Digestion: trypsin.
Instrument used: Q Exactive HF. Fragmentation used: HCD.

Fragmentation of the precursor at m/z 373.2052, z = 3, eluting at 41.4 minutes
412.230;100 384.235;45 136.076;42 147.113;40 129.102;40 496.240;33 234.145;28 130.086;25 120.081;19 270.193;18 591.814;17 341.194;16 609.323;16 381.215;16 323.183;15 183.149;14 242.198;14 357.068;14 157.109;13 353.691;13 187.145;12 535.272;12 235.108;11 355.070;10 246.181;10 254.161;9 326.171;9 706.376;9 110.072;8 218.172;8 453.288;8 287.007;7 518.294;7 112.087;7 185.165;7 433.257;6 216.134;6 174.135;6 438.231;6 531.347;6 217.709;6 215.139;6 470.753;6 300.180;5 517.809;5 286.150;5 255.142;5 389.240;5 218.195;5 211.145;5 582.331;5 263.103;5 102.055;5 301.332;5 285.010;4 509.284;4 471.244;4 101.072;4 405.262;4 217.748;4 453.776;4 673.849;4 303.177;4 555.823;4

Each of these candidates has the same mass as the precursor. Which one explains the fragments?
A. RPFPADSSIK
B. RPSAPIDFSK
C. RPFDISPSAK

Option: B; peptide: RPSAPIDFSK. b and y ion matches: 2 for A, 12 for B and 2 for C.

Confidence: 99%
What each peak is: 112.087 imm(R-NH3) | 120.081 imm(F) | 129.102 y1-H2O | 130.086 y1-NH3 | 147.113 y1 | 183.149 int(PI-CO) | 211.145 int(PI) | 216.134 y2-H2O | 234.145 y2 | 235.108 int(FS) | 254.161 b2 | 255.142 b5++ | 263.103 int(DF) | 303.177 b6-NH3++ | 323.183 b3-H2O | 326.171 int(PID) | 341.194 b3 | 353.691 y6++ | 381.215 y3 | 384.235 a4 | 412.230 b4 | 496.240 y4 | 509.284 b5 | 609.323 y5 | 706.376 y6